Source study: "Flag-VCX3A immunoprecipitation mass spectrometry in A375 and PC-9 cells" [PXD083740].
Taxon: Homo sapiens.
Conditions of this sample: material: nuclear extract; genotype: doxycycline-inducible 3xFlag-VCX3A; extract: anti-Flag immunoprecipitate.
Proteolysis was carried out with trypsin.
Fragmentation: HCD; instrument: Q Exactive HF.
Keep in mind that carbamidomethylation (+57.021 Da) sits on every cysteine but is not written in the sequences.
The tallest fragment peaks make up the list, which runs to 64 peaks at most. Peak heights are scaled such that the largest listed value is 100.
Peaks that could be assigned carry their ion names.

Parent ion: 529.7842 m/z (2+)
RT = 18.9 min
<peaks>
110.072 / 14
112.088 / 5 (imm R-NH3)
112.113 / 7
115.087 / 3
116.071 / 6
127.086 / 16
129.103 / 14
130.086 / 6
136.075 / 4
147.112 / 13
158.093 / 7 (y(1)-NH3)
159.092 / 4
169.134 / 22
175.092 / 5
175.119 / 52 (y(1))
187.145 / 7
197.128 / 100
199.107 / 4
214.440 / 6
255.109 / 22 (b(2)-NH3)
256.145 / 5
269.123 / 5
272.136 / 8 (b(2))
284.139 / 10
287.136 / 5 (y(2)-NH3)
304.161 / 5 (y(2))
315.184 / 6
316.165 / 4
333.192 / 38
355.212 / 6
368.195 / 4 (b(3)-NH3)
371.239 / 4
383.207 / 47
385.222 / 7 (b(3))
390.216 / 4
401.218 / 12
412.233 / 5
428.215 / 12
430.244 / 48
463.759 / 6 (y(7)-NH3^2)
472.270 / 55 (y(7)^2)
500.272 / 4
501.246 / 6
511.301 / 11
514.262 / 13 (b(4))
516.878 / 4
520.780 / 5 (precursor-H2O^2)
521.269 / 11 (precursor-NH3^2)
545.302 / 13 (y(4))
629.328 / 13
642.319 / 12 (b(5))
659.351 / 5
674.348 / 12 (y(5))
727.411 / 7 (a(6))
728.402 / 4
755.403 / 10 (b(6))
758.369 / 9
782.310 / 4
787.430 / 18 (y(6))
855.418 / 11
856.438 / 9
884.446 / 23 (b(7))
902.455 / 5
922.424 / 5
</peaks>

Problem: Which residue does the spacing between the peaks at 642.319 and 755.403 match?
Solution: Peak-to-peak difference 113.084; matches leucine or isoleucine (L/I), residue mass 113.084.

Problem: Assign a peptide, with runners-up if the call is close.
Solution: DRLEQLER
Conf.: 0.99

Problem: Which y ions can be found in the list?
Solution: y1, y2, y4, y5, y6 and y7.

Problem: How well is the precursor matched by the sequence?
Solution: The computed m/z is 529.7831; the error is therefore +2.1 ppm.

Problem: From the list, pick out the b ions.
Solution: b2, b3, b4, b5, b6 and b7.